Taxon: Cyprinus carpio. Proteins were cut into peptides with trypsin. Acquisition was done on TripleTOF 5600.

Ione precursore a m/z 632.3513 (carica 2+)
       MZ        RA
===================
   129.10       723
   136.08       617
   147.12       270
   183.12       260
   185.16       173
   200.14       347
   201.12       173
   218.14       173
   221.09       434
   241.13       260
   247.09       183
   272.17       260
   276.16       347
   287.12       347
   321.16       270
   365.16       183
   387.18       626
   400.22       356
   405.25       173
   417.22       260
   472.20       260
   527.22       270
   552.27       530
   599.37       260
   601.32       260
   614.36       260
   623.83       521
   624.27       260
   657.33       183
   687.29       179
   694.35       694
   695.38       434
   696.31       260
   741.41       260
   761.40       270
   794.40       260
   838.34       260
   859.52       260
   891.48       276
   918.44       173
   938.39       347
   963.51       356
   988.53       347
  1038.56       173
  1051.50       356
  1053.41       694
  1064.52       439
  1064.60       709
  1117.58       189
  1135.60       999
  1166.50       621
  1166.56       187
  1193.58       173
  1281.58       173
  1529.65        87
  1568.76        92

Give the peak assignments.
[(129.10, "y1-H2O"), (200.14, "b2"), (387.18, "y3-H2O"), (552.27, "y4"), (623.83, "precursor-NH3 2+"), (761.40, "y6-NH3"), (859.52, "b8"), (963.51, "y8"), (988.53, "b9"), (1117.58, "b10"), (1135.60, "y10")]

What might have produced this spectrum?
#1 KATANLIFEEK, very high

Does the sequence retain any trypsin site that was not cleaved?
1 (after K1).

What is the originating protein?
Receptor expression-enhancing protein (reep5, A0A9Q9WR37), residues 176 to 186 (not unique: other genes encoding it, 2).

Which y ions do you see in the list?
y4, y8 and y10.

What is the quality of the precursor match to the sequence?
Error +0.8 ppm vs. calculated m/z 632.3508.